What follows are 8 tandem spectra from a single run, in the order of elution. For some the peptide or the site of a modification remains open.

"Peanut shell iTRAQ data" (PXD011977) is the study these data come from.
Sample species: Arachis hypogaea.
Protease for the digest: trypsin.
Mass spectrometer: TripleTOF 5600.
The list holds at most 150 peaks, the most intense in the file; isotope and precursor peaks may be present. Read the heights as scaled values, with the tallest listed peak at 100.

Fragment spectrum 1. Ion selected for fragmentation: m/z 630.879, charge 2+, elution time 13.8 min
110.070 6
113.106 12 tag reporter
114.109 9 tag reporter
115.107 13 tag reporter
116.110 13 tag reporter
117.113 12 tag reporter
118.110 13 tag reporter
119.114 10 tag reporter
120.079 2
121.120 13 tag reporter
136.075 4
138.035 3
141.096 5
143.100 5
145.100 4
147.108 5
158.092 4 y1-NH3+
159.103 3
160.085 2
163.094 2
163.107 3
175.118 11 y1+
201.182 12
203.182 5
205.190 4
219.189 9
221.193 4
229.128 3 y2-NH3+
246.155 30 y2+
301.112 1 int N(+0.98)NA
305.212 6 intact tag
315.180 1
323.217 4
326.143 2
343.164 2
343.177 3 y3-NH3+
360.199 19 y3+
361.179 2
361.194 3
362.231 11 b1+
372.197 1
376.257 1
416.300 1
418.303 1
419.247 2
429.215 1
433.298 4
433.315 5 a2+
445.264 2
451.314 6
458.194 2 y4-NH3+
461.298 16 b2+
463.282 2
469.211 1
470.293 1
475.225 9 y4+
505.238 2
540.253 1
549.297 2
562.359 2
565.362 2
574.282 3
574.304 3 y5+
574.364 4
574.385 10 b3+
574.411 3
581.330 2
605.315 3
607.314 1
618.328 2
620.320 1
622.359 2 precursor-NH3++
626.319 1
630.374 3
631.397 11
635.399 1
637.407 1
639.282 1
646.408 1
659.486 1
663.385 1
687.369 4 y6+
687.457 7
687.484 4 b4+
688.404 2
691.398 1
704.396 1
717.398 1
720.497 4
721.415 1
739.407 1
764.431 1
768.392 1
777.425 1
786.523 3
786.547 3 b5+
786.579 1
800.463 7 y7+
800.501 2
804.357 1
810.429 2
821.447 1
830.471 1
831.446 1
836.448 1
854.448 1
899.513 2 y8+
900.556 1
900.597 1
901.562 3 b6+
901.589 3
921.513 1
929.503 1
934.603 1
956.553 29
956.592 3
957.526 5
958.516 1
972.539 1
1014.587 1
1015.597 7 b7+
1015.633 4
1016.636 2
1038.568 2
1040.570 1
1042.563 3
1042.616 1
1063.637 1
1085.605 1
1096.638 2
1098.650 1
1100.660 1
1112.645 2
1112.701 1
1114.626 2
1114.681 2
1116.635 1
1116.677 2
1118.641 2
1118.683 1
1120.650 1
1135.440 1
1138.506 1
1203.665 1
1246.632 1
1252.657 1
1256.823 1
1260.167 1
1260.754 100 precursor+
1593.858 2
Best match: (+304.21)-GVLIVN(+0.98)NAR, 98%
Chemical formula: C48[13C]7H97N16[15N]O16
Stretches of unproven order: none

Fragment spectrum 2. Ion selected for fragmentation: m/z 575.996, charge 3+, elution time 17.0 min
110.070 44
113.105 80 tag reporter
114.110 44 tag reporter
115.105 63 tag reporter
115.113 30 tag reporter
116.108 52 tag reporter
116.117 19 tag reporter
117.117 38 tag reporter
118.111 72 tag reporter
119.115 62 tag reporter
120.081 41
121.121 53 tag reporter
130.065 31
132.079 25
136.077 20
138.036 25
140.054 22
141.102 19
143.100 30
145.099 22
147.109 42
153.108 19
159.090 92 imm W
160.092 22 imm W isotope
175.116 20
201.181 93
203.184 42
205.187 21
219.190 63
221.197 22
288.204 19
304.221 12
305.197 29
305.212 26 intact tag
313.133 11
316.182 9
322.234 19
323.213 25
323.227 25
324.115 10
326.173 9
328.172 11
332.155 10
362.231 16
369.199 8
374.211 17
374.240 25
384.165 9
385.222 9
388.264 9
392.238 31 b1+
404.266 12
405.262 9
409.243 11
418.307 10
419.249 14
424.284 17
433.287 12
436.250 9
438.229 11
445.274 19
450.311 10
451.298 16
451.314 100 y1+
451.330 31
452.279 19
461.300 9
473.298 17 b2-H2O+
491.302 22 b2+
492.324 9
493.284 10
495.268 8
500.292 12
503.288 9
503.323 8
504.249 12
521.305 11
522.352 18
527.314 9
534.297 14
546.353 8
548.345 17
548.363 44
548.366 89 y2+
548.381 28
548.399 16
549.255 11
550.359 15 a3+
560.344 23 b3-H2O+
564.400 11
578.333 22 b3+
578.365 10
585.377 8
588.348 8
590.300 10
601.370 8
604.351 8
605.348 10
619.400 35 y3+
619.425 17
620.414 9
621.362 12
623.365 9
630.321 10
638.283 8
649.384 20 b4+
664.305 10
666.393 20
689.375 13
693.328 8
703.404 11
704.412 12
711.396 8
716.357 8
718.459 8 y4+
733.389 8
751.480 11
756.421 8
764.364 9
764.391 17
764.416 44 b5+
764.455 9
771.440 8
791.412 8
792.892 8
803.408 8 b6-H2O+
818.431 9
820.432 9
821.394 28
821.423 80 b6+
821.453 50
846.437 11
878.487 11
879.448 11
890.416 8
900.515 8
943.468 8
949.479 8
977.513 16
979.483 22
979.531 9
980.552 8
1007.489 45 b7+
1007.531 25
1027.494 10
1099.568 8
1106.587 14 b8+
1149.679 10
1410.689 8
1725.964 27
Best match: (+304.21)-SVSADGWVAPK(+304.21) selected as M+1, 99%
Chemical formula: C64[13C]14H125N19[15N]2O22
Stretches of unproven order: none

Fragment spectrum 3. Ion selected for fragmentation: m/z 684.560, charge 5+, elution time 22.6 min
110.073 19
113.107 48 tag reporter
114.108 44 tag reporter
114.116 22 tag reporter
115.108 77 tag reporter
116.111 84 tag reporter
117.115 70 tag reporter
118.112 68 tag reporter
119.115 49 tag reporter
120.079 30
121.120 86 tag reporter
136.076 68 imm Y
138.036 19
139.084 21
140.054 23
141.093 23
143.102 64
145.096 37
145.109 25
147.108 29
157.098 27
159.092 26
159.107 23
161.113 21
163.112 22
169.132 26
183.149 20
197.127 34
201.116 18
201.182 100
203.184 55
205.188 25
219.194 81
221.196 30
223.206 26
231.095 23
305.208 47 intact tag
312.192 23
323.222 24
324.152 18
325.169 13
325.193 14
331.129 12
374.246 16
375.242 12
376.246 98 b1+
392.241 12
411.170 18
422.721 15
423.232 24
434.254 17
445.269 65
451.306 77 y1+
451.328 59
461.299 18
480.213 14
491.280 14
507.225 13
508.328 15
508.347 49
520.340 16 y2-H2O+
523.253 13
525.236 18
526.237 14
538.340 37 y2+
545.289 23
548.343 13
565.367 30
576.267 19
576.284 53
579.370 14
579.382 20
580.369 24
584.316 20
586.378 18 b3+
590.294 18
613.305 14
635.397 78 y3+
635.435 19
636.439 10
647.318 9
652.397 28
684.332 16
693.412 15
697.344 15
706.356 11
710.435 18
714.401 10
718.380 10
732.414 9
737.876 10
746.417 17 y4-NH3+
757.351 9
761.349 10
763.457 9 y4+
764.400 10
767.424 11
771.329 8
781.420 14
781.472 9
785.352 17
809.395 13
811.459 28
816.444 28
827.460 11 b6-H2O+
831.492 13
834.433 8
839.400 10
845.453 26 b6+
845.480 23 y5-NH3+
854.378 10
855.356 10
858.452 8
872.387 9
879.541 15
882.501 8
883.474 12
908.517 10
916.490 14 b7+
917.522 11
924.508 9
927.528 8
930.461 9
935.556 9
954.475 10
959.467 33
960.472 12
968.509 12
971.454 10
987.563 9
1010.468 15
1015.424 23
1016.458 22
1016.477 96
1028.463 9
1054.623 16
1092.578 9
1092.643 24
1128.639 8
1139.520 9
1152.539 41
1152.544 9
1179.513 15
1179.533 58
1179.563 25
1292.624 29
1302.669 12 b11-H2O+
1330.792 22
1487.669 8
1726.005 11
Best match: (+304.21)-APISGDAATTMPPESNPYVSPAPVQPSK(+304.21) selected as M+1, 45% / (+304.21)-APISGDAATTMPPESN(+0.98)PYVSPAPVQPSK(+304.21), 10% / other, 45%
The extra dalton could be deamidation or an isotope peak.

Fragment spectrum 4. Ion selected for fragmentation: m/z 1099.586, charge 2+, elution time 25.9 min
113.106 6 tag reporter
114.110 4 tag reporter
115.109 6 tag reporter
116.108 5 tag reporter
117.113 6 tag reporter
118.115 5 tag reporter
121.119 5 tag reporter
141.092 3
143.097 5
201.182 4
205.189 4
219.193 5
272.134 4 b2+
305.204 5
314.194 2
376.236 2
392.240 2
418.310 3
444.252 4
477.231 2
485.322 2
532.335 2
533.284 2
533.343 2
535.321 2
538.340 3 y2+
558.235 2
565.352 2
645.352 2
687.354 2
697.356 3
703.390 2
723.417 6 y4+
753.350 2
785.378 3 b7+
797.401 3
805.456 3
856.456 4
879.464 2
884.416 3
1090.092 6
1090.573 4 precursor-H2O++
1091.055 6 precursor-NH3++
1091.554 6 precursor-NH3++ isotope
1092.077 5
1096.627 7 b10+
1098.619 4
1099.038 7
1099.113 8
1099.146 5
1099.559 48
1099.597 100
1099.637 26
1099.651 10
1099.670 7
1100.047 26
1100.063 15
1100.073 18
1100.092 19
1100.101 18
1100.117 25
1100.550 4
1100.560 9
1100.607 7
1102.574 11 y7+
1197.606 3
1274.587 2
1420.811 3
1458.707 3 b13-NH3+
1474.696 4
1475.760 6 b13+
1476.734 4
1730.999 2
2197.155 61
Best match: RDGQTLNVLVTYDANSK(+304.21), 55% / other, 45%

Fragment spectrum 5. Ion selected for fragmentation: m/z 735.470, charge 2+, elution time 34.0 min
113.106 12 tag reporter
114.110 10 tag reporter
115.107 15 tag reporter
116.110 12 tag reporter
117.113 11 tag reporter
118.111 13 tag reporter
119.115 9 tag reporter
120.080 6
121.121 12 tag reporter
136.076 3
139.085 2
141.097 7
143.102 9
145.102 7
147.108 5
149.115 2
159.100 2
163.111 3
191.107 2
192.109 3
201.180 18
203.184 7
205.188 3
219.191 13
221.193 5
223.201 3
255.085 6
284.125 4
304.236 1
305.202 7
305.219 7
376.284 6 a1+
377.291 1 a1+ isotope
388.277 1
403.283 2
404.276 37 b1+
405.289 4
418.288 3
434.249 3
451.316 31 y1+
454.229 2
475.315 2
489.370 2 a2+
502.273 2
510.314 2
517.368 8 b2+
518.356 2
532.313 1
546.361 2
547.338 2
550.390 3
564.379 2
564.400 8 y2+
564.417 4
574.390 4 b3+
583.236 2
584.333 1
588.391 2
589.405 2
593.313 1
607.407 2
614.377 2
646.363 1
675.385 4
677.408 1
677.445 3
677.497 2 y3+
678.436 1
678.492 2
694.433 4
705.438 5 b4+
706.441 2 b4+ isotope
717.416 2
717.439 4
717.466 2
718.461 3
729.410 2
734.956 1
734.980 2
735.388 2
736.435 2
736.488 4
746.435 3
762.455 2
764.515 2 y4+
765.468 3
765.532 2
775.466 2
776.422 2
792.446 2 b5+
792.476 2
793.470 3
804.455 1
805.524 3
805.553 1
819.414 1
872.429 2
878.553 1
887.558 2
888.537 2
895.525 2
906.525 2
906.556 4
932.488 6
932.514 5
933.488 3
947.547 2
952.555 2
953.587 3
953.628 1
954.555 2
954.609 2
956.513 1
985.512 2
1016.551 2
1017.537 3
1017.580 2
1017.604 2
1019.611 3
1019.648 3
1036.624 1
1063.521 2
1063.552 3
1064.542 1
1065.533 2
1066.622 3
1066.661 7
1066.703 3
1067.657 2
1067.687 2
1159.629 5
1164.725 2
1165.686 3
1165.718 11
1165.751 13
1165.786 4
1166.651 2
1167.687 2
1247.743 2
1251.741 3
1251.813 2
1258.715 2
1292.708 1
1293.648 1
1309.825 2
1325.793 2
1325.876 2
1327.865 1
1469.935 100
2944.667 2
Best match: (+304.21)-VLGMSLLK(+304.21) selected as M+1, 99%
Chemical formula: C53[13C]14H121N15[15N]2O16S
Stretches of unproven order: none

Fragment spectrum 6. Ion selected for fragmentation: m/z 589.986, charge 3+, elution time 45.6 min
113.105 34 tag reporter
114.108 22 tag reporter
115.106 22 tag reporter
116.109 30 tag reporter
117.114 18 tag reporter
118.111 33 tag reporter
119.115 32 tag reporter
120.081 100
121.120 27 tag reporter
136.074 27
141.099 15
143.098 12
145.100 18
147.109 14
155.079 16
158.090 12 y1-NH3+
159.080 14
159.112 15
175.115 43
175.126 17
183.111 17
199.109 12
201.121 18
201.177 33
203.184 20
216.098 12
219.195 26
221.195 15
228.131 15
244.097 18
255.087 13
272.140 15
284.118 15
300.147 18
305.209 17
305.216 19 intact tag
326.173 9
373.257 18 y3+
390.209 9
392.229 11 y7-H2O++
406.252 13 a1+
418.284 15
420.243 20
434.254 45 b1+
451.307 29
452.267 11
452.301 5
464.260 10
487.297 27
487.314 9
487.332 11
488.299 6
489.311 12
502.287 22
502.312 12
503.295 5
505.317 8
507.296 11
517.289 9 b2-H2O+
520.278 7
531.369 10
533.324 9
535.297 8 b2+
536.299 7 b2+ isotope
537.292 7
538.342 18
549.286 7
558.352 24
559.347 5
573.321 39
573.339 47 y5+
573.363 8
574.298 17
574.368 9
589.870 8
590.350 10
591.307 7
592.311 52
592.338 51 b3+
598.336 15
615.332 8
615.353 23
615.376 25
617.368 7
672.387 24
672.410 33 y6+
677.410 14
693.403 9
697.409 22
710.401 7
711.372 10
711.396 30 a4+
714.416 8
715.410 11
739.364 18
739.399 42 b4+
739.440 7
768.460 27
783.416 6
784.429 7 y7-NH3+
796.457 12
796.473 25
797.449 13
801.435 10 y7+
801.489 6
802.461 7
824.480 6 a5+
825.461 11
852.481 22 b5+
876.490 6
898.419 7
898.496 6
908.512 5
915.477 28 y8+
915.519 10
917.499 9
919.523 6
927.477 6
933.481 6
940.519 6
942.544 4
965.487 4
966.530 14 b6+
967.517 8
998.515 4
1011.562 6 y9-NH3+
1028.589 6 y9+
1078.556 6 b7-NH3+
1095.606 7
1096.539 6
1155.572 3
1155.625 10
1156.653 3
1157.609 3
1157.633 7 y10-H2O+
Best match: (+304.21)-ETGFLNEVAEVVR selected as M+1, 90% / (+304.21)-ETGFLN(+0.98)EVAEVVR, 5%
The extra dalton could be deamidation or an isotope peak.
Chemical formula: C71[13C]7H127N20[15N]O25
Stretches of unproven order: A9-E10, V11-R13

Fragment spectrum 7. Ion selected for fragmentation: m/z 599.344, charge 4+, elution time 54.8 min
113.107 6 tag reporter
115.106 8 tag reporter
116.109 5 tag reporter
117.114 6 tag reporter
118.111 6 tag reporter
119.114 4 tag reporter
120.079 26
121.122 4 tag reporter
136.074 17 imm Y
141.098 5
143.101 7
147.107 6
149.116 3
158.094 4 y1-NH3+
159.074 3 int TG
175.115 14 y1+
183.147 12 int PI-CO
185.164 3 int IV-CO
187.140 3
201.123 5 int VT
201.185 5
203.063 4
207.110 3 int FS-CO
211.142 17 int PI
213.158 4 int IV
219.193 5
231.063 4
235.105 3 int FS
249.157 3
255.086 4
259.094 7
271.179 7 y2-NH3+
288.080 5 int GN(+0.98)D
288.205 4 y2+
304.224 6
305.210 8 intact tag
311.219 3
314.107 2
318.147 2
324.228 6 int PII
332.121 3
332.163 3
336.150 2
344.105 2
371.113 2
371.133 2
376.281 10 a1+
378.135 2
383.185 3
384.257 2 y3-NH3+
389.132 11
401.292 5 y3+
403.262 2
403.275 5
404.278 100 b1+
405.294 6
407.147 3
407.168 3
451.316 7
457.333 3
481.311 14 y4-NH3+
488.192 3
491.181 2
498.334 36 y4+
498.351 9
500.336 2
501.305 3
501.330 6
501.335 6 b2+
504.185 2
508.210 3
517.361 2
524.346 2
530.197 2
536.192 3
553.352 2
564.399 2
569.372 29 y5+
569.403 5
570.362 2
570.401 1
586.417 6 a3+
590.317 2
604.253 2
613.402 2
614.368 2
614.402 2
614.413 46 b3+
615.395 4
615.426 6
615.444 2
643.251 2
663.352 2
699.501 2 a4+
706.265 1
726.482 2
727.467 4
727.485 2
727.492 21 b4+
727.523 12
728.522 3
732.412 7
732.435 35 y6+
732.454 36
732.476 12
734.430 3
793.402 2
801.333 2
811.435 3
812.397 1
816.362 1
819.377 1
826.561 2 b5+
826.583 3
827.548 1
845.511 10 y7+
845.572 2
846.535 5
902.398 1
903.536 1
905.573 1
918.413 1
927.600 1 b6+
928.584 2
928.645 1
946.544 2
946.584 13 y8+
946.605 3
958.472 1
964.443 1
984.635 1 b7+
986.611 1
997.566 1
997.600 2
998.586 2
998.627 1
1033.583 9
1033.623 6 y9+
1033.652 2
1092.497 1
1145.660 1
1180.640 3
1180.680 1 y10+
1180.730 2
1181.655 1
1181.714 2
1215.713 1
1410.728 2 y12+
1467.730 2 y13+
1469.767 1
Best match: (+304.21)-VPIIVTGN(+0.98)DFSTLYAPLIR, 80% / (+304.21)-VPIIVTGNDFSTLYAPLIR selected as M+1, 10%
The extra dalton could be deamidation or an isotope peak.

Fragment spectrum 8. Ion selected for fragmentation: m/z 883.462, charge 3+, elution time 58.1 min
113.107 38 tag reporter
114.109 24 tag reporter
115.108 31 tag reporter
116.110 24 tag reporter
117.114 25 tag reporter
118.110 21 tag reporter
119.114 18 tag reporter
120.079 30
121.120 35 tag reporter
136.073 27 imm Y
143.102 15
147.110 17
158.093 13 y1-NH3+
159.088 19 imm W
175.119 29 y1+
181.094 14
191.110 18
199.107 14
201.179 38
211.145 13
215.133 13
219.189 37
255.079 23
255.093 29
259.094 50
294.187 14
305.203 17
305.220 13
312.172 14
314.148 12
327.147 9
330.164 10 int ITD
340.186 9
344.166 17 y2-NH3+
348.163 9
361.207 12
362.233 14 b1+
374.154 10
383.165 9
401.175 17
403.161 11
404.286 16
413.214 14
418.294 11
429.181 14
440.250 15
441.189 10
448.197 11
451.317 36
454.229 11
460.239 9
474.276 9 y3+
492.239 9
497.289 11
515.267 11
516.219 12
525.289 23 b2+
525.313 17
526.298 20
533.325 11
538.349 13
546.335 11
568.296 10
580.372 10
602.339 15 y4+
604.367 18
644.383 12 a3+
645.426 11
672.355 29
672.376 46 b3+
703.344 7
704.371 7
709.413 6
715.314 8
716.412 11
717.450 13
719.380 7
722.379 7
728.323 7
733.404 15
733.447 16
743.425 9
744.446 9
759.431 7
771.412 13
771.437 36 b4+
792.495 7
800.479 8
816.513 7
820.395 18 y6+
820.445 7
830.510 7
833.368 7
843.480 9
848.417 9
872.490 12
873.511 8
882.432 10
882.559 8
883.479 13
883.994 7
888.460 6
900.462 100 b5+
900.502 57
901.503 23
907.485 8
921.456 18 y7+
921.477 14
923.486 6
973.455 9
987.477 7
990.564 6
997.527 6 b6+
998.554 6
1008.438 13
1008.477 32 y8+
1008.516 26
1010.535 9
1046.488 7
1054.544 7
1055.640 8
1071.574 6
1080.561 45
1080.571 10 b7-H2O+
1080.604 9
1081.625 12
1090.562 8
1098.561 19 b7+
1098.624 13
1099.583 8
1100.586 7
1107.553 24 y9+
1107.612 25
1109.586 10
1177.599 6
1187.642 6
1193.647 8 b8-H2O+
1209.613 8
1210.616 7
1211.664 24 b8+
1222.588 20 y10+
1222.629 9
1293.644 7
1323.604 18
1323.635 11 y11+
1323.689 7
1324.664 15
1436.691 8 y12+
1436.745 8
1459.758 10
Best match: (+304.21)-GYFVEPTIITDVSTSMQIWR selected as M+1, 99%
Chemical formula: C114[13C]7H187N28[15N]O35S
Stretches of unproven order: S15-M16, I18-W19